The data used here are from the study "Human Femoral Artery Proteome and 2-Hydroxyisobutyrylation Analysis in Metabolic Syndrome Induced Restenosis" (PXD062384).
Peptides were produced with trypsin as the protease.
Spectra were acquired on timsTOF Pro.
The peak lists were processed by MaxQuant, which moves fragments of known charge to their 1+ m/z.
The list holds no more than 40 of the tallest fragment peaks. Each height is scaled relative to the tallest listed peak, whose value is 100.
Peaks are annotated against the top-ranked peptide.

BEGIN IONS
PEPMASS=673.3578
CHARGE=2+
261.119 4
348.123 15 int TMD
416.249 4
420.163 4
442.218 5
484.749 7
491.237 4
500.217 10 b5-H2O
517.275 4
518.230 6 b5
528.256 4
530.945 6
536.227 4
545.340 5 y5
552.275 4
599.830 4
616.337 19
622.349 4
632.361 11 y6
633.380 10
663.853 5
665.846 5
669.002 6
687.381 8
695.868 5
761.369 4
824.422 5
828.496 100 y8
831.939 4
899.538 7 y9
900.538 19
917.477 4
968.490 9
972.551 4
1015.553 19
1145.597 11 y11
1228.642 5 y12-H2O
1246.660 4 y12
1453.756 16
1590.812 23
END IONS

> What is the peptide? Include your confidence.
VTMDAPVSSVALR - confident

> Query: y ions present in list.
y5, y6, y8, y9, y11 and y12.

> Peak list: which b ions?
b5.